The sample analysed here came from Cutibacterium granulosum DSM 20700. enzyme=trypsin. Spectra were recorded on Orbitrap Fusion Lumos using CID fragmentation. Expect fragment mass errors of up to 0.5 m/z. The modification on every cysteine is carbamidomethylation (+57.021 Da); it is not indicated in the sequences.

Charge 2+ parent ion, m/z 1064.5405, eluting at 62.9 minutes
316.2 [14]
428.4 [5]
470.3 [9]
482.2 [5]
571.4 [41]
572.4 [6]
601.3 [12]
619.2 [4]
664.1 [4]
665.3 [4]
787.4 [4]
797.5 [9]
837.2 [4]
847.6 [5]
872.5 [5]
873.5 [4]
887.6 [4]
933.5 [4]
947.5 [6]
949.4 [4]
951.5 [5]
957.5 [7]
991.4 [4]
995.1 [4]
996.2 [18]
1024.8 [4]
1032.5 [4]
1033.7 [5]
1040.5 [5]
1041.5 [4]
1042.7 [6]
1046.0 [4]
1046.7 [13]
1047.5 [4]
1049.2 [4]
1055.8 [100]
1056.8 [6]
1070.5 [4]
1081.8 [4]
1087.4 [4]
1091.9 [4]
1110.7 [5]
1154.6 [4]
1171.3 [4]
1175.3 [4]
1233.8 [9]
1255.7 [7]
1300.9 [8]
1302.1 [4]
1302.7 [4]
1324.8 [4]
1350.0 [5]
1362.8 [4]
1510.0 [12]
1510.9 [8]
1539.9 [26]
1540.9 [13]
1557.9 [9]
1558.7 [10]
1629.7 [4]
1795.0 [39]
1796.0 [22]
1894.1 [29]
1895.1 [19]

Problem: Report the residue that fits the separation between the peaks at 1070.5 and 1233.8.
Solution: Gap of 163.3 observed, consistent with residue mass 163.1 for tyrosine (Y).

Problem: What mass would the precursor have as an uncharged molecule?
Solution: 2127.066 Da, calculated as (m/z − 1.00728) × 2.

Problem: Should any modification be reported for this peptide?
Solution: Modifications to report: none.

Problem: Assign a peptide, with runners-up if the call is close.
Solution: HPVGLDFEYLGLTDTPPTR (confident)

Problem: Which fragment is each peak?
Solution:
mz,ion
1055.8,p-18(2+)
571.4,y5
1795.0,y16
1894.1,y17
1539.9,b14-18
1796.0,y16 isotope
1895.1,y17 isotope
996.2,y18(2+)
316.2,b3-18
1540.9,b14-18 isotope
601.3,b6-18
1510.0,y13
1558.7,b14 isotope
1557.9,b14
1233.8,y11
470.3,y4
1510.9,y13 isotope
957.5,y9
572.4,y5 isotope
947.5,y17(2+)
1040.5,b9-18
1041.5,b9-18 isotope
1362.8,y12
1070.5,y10
787.4,y7

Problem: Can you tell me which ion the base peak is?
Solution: The m/z 1055.8 peak is p-18(2+), meaning the whole peptide after loss of water.

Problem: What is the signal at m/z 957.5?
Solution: Ion y9 is the peak at m/z 957.5: the last 9 residues (GLTDTPPTR), charge 1+.